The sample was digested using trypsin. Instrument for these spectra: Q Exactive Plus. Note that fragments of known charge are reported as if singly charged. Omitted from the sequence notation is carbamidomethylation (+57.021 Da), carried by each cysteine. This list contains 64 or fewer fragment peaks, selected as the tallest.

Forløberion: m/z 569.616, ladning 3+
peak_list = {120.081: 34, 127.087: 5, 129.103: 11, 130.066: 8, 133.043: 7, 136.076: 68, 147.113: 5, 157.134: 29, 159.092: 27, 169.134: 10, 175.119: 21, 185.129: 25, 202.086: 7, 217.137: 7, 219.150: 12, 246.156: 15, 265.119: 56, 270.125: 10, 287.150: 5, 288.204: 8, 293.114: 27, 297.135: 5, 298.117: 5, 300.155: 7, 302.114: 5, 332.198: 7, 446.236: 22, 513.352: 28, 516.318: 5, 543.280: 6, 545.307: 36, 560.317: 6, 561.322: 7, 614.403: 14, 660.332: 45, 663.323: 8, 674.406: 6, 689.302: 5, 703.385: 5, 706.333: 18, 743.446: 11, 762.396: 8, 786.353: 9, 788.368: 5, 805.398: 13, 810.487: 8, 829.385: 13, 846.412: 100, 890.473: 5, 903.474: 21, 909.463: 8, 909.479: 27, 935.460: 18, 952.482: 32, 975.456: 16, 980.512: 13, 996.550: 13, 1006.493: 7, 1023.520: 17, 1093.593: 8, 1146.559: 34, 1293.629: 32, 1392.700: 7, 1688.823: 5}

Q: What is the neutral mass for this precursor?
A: 1705.826 Da = 3 × (m/z − 1.00728).

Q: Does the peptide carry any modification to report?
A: No, none.

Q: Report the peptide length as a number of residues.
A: 14 amino acid residues.

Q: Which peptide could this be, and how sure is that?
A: QWVFGGECETPIRK, probability 99%

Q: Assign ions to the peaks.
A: imm. F at 120.081 | y_1-H2O at 129.103 | imm. C(cam) at 133.043 | y_1 at 147.113 | imm. W at 159.092 | a_2 at 287.150 | b_2-H2O at 297.135 | b_2-NH3 at 298.117 | y_4 at 513.352 | y_5 at 614.403 | y_6 at 743.446 | b_7-H2O at 786.353 | y_7 at 903.474 | y_10 at 1146.559 | y_11 at 1293.629 | y_12 at 1392.700